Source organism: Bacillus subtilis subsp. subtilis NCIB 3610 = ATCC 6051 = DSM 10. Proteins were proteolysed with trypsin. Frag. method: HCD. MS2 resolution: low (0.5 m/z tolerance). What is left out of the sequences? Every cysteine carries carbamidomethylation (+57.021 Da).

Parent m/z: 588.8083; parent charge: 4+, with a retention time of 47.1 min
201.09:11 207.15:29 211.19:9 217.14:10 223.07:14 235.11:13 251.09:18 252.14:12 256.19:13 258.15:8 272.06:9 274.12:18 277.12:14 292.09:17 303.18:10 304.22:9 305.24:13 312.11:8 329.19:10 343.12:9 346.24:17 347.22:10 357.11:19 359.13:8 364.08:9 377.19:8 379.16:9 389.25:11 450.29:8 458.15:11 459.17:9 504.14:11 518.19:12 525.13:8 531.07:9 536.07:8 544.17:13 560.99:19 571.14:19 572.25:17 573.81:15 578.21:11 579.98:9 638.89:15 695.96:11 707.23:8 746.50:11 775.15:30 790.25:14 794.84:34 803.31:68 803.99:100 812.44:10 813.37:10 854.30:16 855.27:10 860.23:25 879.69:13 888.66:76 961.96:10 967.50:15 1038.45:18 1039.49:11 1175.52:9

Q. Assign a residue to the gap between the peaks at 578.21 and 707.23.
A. That is a gap of 129.02, so it matches glutamate (E) (residue mass 129.04).

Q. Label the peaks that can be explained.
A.
303.18 y2
450.29 y3
578.21 y4
707.23 y5
854.30 y6
967.50 y7
1038.45 y8
1175.52 y9
638.89 y10²⁺
695.96 y11²⁺
746.50 y12²⁺
775.15 y13²⁺
803.31 y14²⁺
536.07 y14³⁺
860.23 y15²⁺
573.81 y15³⁺
888.66 y16²⁺
961.96 y17²⁺
256.19 b3
343.12 b4
794.84 y14-NH3²⁺ or y14-H2O²⁺
855.27 y6 isotope
1039.49 y8 isotope

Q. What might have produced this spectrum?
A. AALSSFGLGGTNTHAIFEQFKR
Assignment confidence: 0.99

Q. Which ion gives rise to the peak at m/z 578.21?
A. The peak at m/z 578.21 is the ion y4, which here means the last 4 residues (QFKR), charge 1+.